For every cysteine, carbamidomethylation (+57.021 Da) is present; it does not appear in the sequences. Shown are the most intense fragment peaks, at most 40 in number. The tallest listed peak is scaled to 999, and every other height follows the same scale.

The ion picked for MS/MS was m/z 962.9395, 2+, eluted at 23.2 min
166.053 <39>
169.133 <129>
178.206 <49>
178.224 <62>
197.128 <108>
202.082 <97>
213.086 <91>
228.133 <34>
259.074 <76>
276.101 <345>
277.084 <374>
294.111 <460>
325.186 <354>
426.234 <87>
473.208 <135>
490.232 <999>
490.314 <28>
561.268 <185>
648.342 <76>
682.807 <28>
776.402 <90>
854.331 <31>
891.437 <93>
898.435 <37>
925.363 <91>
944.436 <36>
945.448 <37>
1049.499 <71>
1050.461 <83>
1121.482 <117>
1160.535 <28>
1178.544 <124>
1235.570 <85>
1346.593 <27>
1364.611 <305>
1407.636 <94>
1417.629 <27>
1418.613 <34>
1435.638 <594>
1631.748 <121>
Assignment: SNLPVHQDASEGEAPVQM[Oxidation] (prob. 99%)
Modifications: oxidation on M18
Theoretical neutral mass: 1923.8633 Da
Precursor error: +0.6 ppm
Explained intensity: 88%
Backbone bonds with an ion: 11 of 17
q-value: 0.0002
Cleavage: one end was not made by the enzyme
Interpreted peaks:
* 166.053 = y(1)
* 169.133 = PV-CO internal
* 197.128 = PV internal
* 202.082 = b(2)
* 228.133 = NL internal
* 276.101 = y(2)-H2O
* 277.084 = y(2)-NH3
* 294.111 = y(2)
* 325.186 = NLP internal
* 426.234 = y(4)-CH4SO
* 473.208 = y(4)-NH3
* 490.232 = y(4)
* 561.268 = y(5)
* 648.342 = b(6)
* 682.807 = b(13) 2+
* 776.402 = b(7)
* 891.437 = b(8)
* 945.448 = b(9)-NH3
* 1049.499 = b(10)
* 1160.535 = b(11)-H2O
* 1178.544 = b(11)
* 1235.570 = b(12)
* 1346.593 = b(13)-H2O
* 1364.611 = b(13)
* 1407.636 = a(14)
* 1417.629 = b(14)-H2O
* 1418.613 = b(14)-NH3
* 1435.638 = b(14)
* 1631.748 = b(16)

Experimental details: Experimental condition: run type: standard; material: synthetic tryptic peptide pool. Fragment spectra were generated by HCD and measured on Orbitrap Fusion ETD. Material: synthetic peptides.